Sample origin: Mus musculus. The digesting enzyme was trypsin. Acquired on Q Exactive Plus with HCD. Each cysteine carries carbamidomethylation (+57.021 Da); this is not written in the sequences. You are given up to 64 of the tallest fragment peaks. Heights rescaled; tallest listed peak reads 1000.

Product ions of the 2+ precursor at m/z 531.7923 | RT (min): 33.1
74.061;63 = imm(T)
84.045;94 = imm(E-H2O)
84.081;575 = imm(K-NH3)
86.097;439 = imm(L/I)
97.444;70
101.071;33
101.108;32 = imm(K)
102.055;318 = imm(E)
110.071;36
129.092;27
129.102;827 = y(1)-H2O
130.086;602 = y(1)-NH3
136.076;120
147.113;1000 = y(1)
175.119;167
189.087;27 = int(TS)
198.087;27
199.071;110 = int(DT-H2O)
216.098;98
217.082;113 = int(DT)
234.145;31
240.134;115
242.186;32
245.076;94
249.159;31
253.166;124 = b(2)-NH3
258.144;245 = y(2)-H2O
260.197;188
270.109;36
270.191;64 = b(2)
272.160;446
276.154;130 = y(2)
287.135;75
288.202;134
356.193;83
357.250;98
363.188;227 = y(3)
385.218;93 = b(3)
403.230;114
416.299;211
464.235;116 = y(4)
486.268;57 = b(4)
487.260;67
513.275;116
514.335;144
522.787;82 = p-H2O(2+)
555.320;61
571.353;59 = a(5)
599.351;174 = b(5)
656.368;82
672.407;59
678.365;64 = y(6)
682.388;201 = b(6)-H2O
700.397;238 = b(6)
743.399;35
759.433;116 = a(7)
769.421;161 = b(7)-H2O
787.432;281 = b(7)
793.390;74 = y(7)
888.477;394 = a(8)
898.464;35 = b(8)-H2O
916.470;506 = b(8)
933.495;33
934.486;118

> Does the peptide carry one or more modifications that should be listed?
The answer is no.

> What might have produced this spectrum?
LRDTLTSEK
Match confidence: 0.99
Could also be: nothing close

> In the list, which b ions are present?
b2, b3, b4, b5, b6, b7 and b8.

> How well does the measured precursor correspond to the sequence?
Theory gives m/z 531.7931; the error is then -1.5 ppm.

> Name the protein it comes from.
Calcyclin-binding protein (Cacybp, Q9CXW3), residues 27 to 35.